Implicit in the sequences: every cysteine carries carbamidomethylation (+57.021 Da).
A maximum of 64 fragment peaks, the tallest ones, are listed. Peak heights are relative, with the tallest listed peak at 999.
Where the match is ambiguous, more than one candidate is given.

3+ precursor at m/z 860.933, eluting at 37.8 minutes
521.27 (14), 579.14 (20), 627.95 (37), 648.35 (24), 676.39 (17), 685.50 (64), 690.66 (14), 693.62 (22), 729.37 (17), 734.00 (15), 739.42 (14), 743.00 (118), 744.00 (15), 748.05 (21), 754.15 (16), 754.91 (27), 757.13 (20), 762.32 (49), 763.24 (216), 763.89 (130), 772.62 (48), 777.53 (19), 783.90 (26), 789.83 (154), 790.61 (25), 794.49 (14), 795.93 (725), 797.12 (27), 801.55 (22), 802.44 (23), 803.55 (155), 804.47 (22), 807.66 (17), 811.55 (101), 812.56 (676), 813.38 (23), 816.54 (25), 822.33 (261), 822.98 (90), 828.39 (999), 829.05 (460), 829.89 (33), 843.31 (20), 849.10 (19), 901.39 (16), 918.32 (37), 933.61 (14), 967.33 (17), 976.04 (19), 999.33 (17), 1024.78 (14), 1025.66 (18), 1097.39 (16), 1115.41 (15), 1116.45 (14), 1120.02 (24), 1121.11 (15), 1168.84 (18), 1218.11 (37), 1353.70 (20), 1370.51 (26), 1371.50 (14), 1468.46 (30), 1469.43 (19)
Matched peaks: p-H3PO4^3+ (828.39) | b19^3+ (812.56) | y6 (763.24) | b12^2+ (743.00) | b11^2+ (685.50) | b19^2+ (1218.11) | b10^2+ (627.95) | y5 (648.35) | b12-H3PO4^2+ (693.62) | b10-H3PO4^2+ (579.14)
Proposed sequence: GFEEEHKDS[+79.9663]DDDS[+79.9663]S[+79.9663]DDEQEK
Reliability: 90%
Explained intensity: 42%; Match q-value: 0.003; Taxon: Mus musculus; Observed mass: 2579.777 Da

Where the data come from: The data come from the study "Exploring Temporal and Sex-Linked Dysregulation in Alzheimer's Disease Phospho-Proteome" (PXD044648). The sample is from Mus musculus. Protease used: trypsin. Precursors were fragmented using CID; instrument: LTQ Orbitrap Elite. The fragment scans are low resolution (about ±0.5 m/z).